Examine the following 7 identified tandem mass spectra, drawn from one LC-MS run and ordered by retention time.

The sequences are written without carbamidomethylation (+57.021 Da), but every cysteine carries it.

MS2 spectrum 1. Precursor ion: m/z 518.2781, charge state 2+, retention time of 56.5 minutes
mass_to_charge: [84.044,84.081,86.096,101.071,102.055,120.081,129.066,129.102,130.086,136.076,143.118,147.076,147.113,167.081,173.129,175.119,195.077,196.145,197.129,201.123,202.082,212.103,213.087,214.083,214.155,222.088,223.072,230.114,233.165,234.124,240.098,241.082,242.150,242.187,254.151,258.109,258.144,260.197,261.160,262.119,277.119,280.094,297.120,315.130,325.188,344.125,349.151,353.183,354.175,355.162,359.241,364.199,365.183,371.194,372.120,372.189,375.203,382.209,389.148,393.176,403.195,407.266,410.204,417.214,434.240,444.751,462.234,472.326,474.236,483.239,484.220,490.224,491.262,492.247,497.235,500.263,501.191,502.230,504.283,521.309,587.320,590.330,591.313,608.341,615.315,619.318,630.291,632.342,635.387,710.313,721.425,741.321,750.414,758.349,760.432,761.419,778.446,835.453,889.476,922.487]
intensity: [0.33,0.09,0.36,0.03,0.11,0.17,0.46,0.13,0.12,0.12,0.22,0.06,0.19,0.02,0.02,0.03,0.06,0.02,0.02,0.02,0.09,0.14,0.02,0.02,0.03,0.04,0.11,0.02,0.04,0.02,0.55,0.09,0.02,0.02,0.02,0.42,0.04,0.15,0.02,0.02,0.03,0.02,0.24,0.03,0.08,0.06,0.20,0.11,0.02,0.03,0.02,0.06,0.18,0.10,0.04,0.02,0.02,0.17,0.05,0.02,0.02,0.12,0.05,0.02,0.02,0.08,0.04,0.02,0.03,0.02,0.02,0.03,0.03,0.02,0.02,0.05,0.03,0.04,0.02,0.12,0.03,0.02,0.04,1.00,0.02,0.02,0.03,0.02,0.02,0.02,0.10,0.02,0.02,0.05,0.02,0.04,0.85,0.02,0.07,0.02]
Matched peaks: 84.044 imm. E-18, 84.081 imm. K-17, 86.096 imm. L/I, 101.071 imm. Q, 102.055 a1, 120.081 imm. F, 129.102 y1-18, 130.086 y1-17, 147.113 y1, 173.129 int. IS-28, 201.123 int. IS, 202.082 int. SN, 230.114 a2, 234.124 int. NF-28, 240.098 b2-18, 241.082 b2-17, 242.187 y2-18, 258.109 b2, 258.144 int. GIS, 260.197 y2, 261.160 y4^2, 262.119 int. NF, 297.120 b3-18, 315.130 b3, 349.151 int. SNF, 372.189 int. GISN, 375.203 int. NFL, 407.266 y3, 410.204 b4-18, 444.751 y8-18^2, 462.234 int. ISNF, 497.235 b5-18, 504.283 y4-17, 521.309 y4, 590.330 y5-18, 591.313 y5-17, 608.341 y5, 721.425 y6, 758.349 b7-18, 760.432 y7-18, 761.419 y7-17, 778.446 y7, 889.476 y8-17
First choice: EQGISNFLK, 0.99
PTMs: none
Order not shown by the fragments: E1-Q2

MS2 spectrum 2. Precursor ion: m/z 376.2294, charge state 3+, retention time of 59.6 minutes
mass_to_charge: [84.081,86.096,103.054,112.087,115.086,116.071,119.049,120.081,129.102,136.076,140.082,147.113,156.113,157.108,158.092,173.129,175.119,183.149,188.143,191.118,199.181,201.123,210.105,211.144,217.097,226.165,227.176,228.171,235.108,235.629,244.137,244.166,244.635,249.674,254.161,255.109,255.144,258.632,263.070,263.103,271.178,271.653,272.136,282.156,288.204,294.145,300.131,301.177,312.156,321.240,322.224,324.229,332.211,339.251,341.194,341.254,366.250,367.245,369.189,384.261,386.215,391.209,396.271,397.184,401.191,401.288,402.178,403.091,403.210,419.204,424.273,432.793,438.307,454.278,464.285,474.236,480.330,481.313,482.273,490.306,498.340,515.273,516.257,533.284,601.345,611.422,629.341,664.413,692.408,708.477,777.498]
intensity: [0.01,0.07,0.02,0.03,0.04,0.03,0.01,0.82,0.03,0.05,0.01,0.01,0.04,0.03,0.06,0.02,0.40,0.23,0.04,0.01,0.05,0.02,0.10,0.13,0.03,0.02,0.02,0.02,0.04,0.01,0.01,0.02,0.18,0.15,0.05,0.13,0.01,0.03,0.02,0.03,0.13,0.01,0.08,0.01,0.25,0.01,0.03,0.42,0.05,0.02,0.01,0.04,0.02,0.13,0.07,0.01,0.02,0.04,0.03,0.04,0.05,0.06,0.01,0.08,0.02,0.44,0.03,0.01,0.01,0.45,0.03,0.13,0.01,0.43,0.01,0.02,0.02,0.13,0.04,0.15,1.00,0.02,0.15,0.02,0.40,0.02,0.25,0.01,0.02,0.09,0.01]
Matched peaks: 86.096 imm. L/I, 112.087 imm. R-17, 120.081 imm. F, 157.108 y1-18, 158.092 y1-17, 175.119 y1, 183.149 int. PI-28, 199.181 int. LL-28, 210.105 b3^2, 211.144 int. PI, 226.165 int. RP-28, 227.176 int. LL, 235.108 a2, 249.674 y4^2, 254.161 int. RP, 258.632 b4^2, 263.103 b2, 271.178 y2-17, 272.136 int. DR, 288.204 y2, 324.229 int. IPL, 367.245 int. RPI, 369.189 int. DRP, 384.261 y3-17, 391.209 a3, 401.191 b3-18, 401.288 y3, 402.178 b3-17, 419.204 b3, 432.793 y7^2, 480.330 y4-18, 481.313 y4-17, 482.273 int. DRPI, 490.306 y8^2, 498.340 y4, 516.257 b4, 601.345 a5, 611.422 y5, 629.341 b5, 708.477 y6
First choice: FDRPIPLLR, 0.99
PTMs: none
Order not shown by the fragments: none

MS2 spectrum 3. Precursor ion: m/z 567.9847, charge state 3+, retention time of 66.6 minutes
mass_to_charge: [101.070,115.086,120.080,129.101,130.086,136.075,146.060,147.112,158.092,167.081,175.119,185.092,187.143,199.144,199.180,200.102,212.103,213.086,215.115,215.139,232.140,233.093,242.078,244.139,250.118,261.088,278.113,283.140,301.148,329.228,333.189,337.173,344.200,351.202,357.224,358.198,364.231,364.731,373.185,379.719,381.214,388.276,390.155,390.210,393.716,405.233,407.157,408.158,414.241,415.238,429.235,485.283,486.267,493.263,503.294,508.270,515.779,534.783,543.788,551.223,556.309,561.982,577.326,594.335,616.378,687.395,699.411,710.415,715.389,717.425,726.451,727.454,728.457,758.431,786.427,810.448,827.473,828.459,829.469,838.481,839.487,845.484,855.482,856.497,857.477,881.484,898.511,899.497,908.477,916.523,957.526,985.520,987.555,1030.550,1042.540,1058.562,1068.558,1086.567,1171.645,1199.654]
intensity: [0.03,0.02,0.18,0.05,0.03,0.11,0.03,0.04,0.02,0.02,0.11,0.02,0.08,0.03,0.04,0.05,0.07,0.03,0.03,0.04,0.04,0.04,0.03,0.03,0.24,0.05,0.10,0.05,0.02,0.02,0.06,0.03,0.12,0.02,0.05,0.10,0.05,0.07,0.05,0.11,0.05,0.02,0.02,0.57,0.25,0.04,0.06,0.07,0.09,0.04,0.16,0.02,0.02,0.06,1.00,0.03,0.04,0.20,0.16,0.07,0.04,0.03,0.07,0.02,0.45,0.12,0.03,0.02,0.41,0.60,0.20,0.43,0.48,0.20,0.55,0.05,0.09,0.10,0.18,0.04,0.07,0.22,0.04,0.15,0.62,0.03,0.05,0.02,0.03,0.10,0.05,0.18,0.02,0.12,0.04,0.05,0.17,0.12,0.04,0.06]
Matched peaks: 101.070 imm. Q, 120.080 imm. F, 158.092 y1-17, 175.119 y1, 187.143 int. TI-28, 200.102 int. AQ, 212.103 int. PGG, 215.115 y2-17, 215.139 int. TI, 232.140 y2, 244.139 b2, 283.140 int. AQT-18, 301.148 int. AQT, 329.228 a3, 333.189 y3, 357.224 b3, 358.198 b7^2, 373.185 y4-17, 390.210 y4, 393.716 b8^2, 414.241 y8-18^2, 429.235 b9^2, 485.283 y5-18, 486.267 y5-17, 493.263 b10^2, 503.294 y5, 534.783 b11-18^2, 543.788 b11^2, 561.982 prec-18^3, 616.378 y6, 687.395 a7, 699.411 y7-18, 715.389 b7, 717.425 y7, 758.431 a8, 786.427 b8, 827.473 y8-18, 828.459 y8-17, 845.484 y8, 898.511 y9-18, 899.497 y9-17, 916.523 y9, 957.526 a10, 985.520 b10, 987.555 y10, 1068.558 b11-18, 1086.567 b11, 1199.654 b12
First choice: SRLPGGFAAQTIIGTGR, 0.99
PTMs: none
Order not shown by the fragments: S1-R2, P4-F7

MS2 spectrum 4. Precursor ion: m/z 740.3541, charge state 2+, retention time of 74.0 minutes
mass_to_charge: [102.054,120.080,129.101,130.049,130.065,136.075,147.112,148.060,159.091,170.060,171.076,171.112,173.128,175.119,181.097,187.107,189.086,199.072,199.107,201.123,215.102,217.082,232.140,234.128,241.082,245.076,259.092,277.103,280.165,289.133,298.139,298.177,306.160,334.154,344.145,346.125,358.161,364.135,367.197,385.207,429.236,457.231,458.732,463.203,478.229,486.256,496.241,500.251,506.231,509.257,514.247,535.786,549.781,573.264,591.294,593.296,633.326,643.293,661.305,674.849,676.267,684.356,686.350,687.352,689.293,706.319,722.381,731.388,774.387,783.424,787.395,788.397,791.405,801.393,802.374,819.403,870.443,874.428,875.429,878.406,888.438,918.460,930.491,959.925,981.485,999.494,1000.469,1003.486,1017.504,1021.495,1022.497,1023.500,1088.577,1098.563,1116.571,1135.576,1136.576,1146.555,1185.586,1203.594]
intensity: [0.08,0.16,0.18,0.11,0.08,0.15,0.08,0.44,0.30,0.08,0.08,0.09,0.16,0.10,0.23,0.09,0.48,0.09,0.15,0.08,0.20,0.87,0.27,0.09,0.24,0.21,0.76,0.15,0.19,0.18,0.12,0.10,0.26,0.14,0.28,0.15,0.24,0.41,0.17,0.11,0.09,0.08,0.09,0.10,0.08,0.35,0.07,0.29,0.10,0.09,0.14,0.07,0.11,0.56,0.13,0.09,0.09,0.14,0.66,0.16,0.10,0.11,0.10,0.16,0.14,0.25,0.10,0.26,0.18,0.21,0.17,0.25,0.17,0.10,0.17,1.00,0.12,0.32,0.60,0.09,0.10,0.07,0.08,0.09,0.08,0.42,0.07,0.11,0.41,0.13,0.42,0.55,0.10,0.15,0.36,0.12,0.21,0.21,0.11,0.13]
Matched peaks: 102.054 imm. E, 120.080 imm. F, 130.049 y1-18, 148.060 y1, 159.091 imm. W, 171.112 int. PT-28, 173.128 int. TV-28, 181.097 int. PT-18, 187.107 int. VS, 189.086 int. SE-28, 199.072 int. SE-18, 199.107 int. PT, 201.123 int. TV, 217.082 int. SE, 245.076 int. ED, 259.092 y2-18, 277.103 y2, 280.165 int. PTV-18, 298.177 int. PTV, 306.160 a2, 334.154 b2, 346.125 y3-18, 358.161 int. EDL, 364.135 y3, 385.207 int. PTVS, 458.732 b7^2, 463.203 y4, 486.256 int. KEDL, 500.251 b8-18^2, 509.257 b8^2, 514.247 int. PTVSE, 549.781 b9-18^2, 591.294 b4, 593.296 b10-18^2, 643.293 y6-18, 661.305 y6, 689.293 b5-17, 706.319 b5, 774.387 y7, 791.405 a6, 801.393 b6-18, 802.374 b6-17, 819.403 b6, 999.494 b8-18, 1000.469 b8-17, 1017.504 b8, 1088.577 a9, 1098.563 b9-18, 1116.571 b9, 1146.555 y10, 1185.586 b10-18, 1203.594 b10
First choice: WFKEDLPTVSEE, 0.99
PTMs: none
Order not shown by the fragments: W1-F2, K3-E4
Further peaks fit a co-eluting peptide: VDELFSTIPEDGR (2+), giving 175.119 y1, 215.102 b2, 232.140 y2, 344.145 b3, 457.231 b4, 573.264 y5, 686.350 y6, 787.395 y7, 874.428 y8, 1021.495 y9

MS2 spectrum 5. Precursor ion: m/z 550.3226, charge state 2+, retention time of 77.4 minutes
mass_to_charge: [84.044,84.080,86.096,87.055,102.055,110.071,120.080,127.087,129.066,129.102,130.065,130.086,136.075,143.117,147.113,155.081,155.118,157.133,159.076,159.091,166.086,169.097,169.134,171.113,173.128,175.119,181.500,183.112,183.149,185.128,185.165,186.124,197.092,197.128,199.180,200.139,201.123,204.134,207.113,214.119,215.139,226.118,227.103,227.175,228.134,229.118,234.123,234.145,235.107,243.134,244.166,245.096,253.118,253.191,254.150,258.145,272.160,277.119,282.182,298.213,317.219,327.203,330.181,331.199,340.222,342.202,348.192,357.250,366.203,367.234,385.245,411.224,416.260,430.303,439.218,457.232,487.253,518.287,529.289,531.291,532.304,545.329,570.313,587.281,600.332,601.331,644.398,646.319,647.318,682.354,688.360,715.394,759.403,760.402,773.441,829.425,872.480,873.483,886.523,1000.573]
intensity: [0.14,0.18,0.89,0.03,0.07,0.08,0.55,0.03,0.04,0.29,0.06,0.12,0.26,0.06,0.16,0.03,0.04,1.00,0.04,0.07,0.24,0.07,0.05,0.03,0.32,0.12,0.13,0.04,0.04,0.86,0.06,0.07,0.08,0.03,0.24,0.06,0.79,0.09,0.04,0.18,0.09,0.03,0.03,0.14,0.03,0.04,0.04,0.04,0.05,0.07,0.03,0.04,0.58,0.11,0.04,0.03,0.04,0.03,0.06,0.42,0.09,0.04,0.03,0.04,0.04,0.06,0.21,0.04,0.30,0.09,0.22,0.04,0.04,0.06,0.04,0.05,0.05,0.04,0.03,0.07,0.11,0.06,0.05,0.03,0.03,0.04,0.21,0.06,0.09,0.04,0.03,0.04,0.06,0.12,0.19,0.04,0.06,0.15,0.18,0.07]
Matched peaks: 84.044 imm. E-18, 84.080 imm. K-17, 86.096 imm. L/I, 87.055 imm. N, 102.055 imm. E, 129.102 y1-18, 130.086 y1-17, 147.113 y1, 186.124 a2, 197.092 b2-17, 204.134 y2, 214.119 b2, 317.219 y3, 327.203 b3, 430.303 y4, 439.218 b4-17, 545.329 y5, 644.398 y6, 773.441 y7, 886.523 y8, 1000.573 y9
First choice: VNLEVDILGK, 0.99
PTMs: none
Order not shown by the fragments: none

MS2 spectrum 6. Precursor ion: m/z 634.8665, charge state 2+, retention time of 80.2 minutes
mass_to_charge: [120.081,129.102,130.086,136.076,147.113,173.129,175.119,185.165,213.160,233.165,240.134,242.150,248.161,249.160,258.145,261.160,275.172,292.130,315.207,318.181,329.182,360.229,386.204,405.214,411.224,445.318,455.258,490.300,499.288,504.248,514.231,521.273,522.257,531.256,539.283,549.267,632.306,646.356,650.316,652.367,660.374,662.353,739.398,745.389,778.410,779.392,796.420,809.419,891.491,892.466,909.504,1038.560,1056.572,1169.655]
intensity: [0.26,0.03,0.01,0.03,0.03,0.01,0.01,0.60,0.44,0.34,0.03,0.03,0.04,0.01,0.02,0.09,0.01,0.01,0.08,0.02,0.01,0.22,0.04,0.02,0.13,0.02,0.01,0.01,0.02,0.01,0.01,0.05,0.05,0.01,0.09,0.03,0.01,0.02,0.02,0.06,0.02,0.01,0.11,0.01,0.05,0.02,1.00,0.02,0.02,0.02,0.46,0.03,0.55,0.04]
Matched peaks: 120.081 imm. F, 129.102 y1-18, 130.086 y1-17, 136.076 imm. Y, 147.113 y1, 185.165 a2, 213.160 b2, 233.165 int. LF-28, 240.134 int. IGS-18, 242.150 int. LQ, 248.161 y2, 258.145 int. IGS, 261.160 int. LF, 292.130 int. QY, 318.181 int. FIG, 329.182 int. SLQ, 360.229 b3, 386.204 int. GSLQ, 405.214 int. LQY, 411.224 y3, 455.258 y8^2, 521.273 y4-18, 522.257 y4-17, 539.283 y4, 652.367 y5, 739.398 y6, 778.410 y7-18, 779.392 y7-17, 796.420 y7, 891.491 y8-18, 909.504 y8, 1038.560 y9-18, 1056.572 y9, 1169.655 y10
First choice: VLFIGSLQYTK, 0.99
PTMs: none
Order not shown by the fragments: none

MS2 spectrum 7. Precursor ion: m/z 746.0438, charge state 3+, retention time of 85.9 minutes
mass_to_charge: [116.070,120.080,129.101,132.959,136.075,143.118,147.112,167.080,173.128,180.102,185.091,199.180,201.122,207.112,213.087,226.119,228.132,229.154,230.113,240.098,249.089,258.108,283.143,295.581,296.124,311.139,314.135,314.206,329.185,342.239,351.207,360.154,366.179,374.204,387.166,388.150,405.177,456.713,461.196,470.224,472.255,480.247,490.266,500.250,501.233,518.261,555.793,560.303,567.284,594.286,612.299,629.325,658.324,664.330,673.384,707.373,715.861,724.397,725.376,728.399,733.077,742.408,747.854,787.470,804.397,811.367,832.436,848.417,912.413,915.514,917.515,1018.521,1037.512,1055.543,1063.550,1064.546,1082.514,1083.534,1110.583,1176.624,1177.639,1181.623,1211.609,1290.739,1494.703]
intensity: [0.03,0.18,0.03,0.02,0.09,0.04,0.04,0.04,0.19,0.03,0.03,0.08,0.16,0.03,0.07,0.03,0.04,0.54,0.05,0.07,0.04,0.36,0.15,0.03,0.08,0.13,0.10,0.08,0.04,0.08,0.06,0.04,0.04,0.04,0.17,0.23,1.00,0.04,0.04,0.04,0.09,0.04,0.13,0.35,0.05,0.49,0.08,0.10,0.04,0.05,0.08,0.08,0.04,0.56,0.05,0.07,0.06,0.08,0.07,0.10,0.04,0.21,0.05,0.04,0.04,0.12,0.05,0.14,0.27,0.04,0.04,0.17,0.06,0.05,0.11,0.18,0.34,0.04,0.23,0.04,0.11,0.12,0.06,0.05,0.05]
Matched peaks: 120.080 imm. F, 129.101 y1-18, 147.112 y1, 230.113 int. GAT, 283.143 b4-18, 296.124 int. PDT-18, 314.135 int. PDT, 329.185 int. TLN, 351.207 y3, 456.713 y8^2, 470.224 int. PDTVG, 480.247 y4, 567.284 y5, 612.299 b7-17, 629.325 b7, 664.330 y6, 715.861 y14-64^2, 724.397 b8-18, 725.376 b8-17, 742.408 b8, 747.854 y14^2, 804.397 y15^2, 811.367 y7, 848.417 y8-64, 912.413 y8, 1018.521 y10-64, 1037.512 b11-18, 1055.543 b11, 1082.514 y10, 1211.609 b13, 1494.703 y14
First choice: AGATTLNIPDTVGITM[Oxidation]PSEFGK, 0.99
PTMs: oxidation on M16
Order not shown by the fragments: A1-N7, P9-T11, F20-G21

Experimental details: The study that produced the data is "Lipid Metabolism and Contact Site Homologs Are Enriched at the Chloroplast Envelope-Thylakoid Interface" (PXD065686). The sample comes from Lathyrus oleraceus. Recorded for this sample: material: chloroplast membrane fraction; extract: sucrose gradient membrane fraction, in-gel tryptic digest. The protease here was trypsin. Tandem mass spectra were obtained on Orbitrap Eclipse.